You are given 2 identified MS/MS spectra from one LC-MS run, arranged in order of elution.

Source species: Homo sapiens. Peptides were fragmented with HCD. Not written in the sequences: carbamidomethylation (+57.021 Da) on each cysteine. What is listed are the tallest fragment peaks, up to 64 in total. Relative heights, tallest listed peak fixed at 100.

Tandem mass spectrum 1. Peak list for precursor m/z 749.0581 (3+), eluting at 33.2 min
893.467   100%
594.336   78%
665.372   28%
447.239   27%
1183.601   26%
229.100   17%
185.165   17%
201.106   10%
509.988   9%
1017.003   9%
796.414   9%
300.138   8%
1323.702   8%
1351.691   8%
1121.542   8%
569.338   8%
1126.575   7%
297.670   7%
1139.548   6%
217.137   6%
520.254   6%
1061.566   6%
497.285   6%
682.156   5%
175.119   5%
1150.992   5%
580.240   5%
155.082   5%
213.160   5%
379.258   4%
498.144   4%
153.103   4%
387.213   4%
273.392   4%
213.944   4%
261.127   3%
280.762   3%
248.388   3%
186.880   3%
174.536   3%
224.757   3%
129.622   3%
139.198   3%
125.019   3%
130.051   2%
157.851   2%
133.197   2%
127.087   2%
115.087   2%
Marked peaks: 497.29 = y5 | 594.34 = y6 +P | 297.67 = y6^2 | 665.37 = y7 +A | 796.41 = y8 +M | 893.47 = y9 +P | 447.24 = y9^2 | 1061.57 = y11 +PA | 213.16 = b2 +IV | 569.34 = b5 +AER | 1126.58 = b11 | 1183.60 = b12 +G | 1351.69 = b14 +PA | 155.08 = y2-H2O | 185.17 = a2 | 1323.70 = a14 | 201.11 = PM-CO internal | 229.10 = PM internal | 300.14 = APM internal
Best candidate: IVAERPGTNSTGPAPMAPPRAPG as its M+1 isotope, probability 90%
Backbone bonds with an ion: 9 of 22
Protein's organism: Homo sapiens
Order not shown by the fragments: I1-V2, A3-R5, P6-T11, P13-A14, P19-G23

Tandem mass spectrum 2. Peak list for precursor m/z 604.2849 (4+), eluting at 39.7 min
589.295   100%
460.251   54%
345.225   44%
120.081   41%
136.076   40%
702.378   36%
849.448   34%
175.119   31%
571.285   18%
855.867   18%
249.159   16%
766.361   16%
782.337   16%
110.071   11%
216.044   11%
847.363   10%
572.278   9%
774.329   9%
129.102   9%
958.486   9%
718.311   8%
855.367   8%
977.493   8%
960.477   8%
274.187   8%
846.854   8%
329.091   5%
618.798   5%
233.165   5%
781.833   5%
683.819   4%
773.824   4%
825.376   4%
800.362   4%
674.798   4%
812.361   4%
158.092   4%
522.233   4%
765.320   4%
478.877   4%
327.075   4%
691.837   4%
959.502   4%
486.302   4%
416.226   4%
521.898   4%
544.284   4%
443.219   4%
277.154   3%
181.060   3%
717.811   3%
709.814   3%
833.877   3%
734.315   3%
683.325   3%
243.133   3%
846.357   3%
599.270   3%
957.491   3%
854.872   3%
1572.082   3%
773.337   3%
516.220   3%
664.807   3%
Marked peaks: 175.12 = y1 +R | 274.19 = y2 +V | 345.23 = y3 +A | 460.25 = y4 +D | 589.30 = y5 +E | 702.38 = y6 +L | 849.45 = y7 +F | 158.09 = y1-NH3 | 571.29 = y5-H2O | 416.23 = y7-H2O^2 | 959.50 = y8-H2O | 960.48 = y8-NH3 | 243.13 = LE internal | 110.07 = imm. H | 120.08 = imm. F | 136.08 = imm. Y
Best candidate: [Acetyl]-CQLNAHKDHQYQFLEDAVR, probability 90%
Backbone bonds with an ion: 7 of 18
Protein's organism: Homo sapiens
Order not shown by the fragments: C1-Q12